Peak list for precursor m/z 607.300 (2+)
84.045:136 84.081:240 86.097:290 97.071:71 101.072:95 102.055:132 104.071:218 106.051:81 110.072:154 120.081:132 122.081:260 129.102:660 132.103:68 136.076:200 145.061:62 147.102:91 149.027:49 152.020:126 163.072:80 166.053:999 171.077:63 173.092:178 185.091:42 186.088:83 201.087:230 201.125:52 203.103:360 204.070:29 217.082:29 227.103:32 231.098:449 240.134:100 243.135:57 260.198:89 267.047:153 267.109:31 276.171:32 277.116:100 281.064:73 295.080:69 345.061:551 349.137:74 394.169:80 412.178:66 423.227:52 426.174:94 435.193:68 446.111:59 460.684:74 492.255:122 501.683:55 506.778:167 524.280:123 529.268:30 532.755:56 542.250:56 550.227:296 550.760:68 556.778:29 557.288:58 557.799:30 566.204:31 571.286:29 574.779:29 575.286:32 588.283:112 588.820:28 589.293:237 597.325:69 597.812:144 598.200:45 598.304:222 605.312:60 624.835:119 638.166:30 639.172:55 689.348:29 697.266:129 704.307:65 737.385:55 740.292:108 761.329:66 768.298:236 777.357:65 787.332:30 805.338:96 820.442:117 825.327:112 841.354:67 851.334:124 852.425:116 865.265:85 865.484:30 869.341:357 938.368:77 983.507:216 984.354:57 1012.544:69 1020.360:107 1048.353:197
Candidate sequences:
1) TEYSKSEEKL: firm
Mods: none | Elemental formula: C52H84N12O21 | Theoretical neutral mass: 1212.5874 Da | Share of listed intensity explained: 23% | Bond coverage: 6 of 9 | Measured neutral mass: 1212.585 Da
Marked peaks:
231.10 → b2
203.10 → a2
86.10 → Imm-L/I
84.08 → Imm-K-NH3
598.30 → precursor-H2O 2+
983.51 → y8
136.08 → Imm-Y
84.05 → Imm-E-H2O
102.06 → Imm-E
492.26 → y8 2+
820.44 → y7
588.28 → y5-NH3
260.20 → y2
132.10 → y1
605.31 → y5
532.76 → b9-H2O 2+
556.78 → y9 2+

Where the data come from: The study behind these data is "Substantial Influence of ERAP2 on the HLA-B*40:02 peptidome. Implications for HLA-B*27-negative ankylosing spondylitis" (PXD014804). Species: Homo sapiens. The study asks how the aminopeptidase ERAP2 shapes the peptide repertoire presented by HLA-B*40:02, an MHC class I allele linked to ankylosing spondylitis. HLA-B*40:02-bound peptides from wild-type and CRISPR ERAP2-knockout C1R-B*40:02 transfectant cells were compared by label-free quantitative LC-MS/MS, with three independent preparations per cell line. There was no protease digestion in this experiment. Instrument = Q Exactive; fragmentation = HCD.